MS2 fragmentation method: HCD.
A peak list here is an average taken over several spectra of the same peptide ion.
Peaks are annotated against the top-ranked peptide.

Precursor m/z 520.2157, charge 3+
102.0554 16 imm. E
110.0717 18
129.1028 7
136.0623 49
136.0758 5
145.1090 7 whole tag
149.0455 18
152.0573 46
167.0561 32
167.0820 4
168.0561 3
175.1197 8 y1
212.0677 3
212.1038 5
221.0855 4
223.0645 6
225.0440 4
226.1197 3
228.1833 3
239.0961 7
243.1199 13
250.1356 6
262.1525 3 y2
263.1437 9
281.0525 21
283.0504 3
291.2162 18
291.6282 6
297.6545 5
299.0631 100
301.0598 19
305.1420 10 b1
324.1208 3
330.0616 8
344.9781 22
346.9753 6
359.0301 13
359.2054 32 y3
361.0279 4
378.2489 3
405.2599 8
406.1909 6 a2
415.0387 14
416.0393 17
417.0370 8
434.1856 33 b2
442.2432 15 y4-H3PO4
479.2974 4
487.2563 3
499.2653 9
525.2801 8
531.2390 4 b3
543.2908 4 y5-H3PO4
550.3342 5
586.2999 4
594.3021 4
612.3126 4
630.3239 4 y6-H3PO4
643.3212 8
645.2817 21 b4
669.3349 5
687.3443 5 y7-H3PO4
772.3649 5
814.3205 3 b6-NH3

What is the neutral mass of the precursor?
Evaluating 3 × (m/z − 1.00728) gives 1557.625 Da.

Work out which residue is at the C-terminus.
Arginine, symbol R.

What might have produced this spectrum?
[iTRAQ4plex]-C[Carbamidomethyl]EPNEGSTT[Phospho]PSR, 95%

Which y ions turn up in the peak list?
y1, y2 and y3.

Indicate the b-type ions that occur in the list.
b1, b2, b3 and b4.

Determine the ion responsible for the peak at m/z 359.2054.
The ion y3 accounts for m/z 359.2054: the last 3 residues (PSR), charge 1+.